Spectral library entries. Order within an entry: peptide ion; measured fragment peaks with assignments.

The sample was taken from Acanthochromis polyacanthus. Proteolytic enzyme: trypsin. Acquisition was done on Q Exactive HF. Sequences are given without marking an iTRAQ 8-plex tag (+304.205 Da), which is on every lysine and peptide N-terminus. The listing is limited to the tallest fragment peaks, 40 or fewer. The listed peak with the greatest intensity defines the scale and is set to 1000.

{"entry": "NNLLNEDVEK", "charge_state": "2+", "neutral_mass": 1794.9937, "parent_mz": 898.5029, "peakList": {"139.086": 177,"141.092": 113,"141.103": 74,"143.100": 349,"145.110": 314,"147.109": 207,"149.116": 169,"157.097": 69,"160.088": 65,"161.110": 166,"163.098": 70,"188.110": 81,"201.183": 1000,"203.183": 209,"205.190": 392,"219.194": 642,"221.195": 144,"223.201": 244,"305.210": [173, "tag ion"],"419.251": [349, "b1"],"451.315": [500, "y1"],"505.297": [70, "a2"],"533.294": [391, "b2"],"534.289": 107,"580.353": [138, "y2"],"618.385": [143, "a3"],"646.380": [431, "b3"],"679.428": [222, "y3"],"759.464": [267, "b4"],"794.452": [86, "y4"],"873.505": [144, "b5"],"874.496": 79,"1002.547": [108, "b6"],"1037.536": [137, "y6"],"1117.571": [268, "b7"],"1150.618": [121, "y7"],"1216.636": [108, "b8"],"1345.692": [111, "b9"],"1474.787": 109,"1491.789": 339}}
ID confidence: 0.99

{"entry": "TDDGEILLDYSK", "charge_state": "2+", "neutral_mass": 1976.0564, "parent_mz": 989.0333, "peakList": {"136.076": [76, "Y immonium"],"139.087": 168,"141.093": 63,"141.103": 218,"143.100": 305,"145.110": 301,"147.108": 297,"149.117": 205,"157.097": 69,"161.111": 147,"162.095": 63,"165.118": 79,"201.183": 1000,"203.184": 165,"205.190": 307,"219.194": 604,"221.194": 101,"223.201": 210,"305.211": [225, "tag ion"],"362.232": 66,"388.243": 127,"406.258": [115, "b1"],"418.296": 146,"427.292": 78,"451.314": [356, "y1"],"521.284": [349, "b2"],"538.351": [169, "y2"],"636.311": [437, "b3"],"701.413": [337, "y3"],"794.387": [72, "a5"],"816.440": [135, "y4"],"822.377": [433, "b5"],"929.528": [112, "y5"],"935.459": [337, "b6"],"1042.609": [86, "y6"],"1048.547": [242, "b7"],"1161.623": [87, "b8"],"1276.656": [197, "b9"],"1341.753": [81, "y9"],"1672.869": 183}}
ID confidence: 0.99

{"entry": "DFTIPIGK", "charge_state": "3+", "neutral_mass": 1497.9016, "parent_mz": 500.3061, "peakList": {"129.103": 39,"136.076": 138,"139.086": 145,"141.102": 138,"143.100": 256,"145.110": 292,"147.108": 237,"149.117": 188,"157.098": 46,"161.111": 186,"163.098": 38,"163.112": 43,"165.118": 66,"183.149": [1000, "internal IP-CO"],"201.183": 567,"203.184": 140,"205.191": 257,"211.144": [218, "internal IP"],"212.954": 72,"219.194": 416,"223.201": 157,"267.006": 42,"290.153": 43,"305.210": [157, "tag ion"],"404.277": 139,"420.237": [528, "b1"],"427.282": 45,"451.317": [399, "y1"],"489.262": 60,"508.338": [964, "y2"],"539.309": [61, "a2"],"567.304": [222, "b2"],"621.420": [194, "y3"],"624.331": 211,"650.342": [662, "b3-H2O"],"668.353": [436, "b3"],"697.413": 73,"718.477": [397, "y4"],"781.446": [104, "b4"]}}
ID confidence: 0.99

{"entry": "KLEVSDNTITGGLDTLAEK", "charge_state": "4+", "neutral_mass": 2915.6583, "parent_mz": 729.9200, "peakList": {"102.055": [79, "E immonium"],"110.072": 234,"139.087": 163,"141.103": 151,"143.100": 236,"145.110": 197,"147.108": 184,"149.117": 159,"161.111": 131,"171.076": 76,"175.119": 86,"187.144": 127,"199.107": 81,"201.183": 814,"203.184": 148,"205.190": 321,"215.139": 79,"216.098": [191, "internal TGG"],"217.081": 224,"219.194": 693,"221.194": 129,"223.200": 241,"305.210": [219, "tag ion"],"312.153": 113,"343.161": [117, "internal GGLD"],"418.294": 121,"444.207": [188, "internal DNTI"],"451.315": [952, "y1"],"522.355": 135,"562.345": [136, "y2-H2O"],"580.358": [475, "y2"],"651.395": [1000, "y3"],"707.430": 85,"739.431": [127, "b8-H2O++"],"748.430": [197, "b8++"],"764.484": [143, "y4"],"804.969": [111, "b9++"],"865.518": [85, "y5"],"912.522": [146, "b12++"],"980.548": [136, "y6"]}}
ID confidence: 0.98

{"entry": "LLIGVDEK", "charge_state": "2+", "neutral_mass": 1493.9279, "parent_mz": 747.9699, "peakList": {"139.087": 209,"141.093": 83,"141.103": 219,"143.100": 352,"145.110": 328,"147.108": 296,"149.116": 207,"161.110": 116,"165.118": 85,"175.119": 80,"188.111": 65,"201.183": 1000,"203.184": 124,"205.190": 301,"219.194": 589,"221.194": 106,"223.201": 195,"305.211": [345, "tag ion"],"374.234": 63,"390.300": [123, "a1"],"392.239": 129,"418.294": [746, "b1"],"420.237": 106,"451.317": [299, "y1"],"487.316": 72,"503.387": [85, "a2"],"505.327": 119,"531.378": [476, "b2"],"562.348": [64, "y2-H2O"],"580.359": [219, "y2"],"644.460": [182, "b3"],"695.388": [73, "y3"],"701.482": [72, "b4"],"800.547": [61, "b5"],"851.475": [229, "y5"],"915.571": [100, "b6"],"964.560": [104, "y6"],"990.608": 95,"1077.635": [127, "y7"],"1190.733": 314}}
ID confidence: 0.99